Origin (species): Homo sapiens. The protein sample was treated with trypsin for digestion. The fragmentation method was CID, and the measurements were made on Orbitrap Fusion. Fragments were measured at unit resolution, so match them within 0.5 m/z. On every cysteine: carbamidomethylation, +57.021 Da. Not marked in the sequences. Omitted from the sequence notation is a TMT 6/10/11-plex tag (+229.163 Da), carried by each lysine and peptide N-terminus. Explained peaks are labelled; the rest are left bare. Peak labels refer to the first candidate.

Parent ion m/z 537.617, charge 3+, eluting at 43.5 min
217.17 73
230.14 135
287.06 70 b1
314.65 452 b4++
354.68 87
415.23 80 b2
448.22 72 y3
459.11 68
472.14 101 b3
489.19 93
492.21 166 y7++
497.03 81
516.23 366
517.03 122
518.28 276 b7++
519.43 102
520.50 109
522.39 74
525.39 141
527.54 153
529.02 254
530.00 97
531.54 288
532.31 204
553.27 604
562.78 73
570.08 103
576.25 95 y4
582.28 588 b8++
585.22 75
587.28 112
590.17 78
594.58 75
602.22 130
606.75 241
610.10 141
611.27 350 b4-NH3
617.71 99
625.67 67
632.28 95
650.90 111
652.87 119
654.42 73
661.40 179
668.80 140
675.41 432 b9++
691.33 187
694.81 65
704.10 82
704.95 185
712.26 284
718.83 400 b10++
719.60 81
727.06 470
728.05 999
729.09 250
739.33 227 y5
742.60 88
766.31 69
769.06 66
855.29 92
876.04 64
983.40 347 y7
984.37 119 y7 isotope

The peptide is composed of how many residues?
The peptide has 11 residues.

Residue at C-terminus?
Arginine, written R.

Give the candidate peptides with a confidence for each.
* GQGRPFYQWSR (confidence 99%)

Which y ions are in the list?
y3, y4, y5 and y7.

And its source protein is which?
Ras-interacting protein 1 (RASIP1, Q5U651), residues 791 to 801.

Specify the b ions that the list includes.
b1, b2, b3, b4, b7, b8, b9 and b10.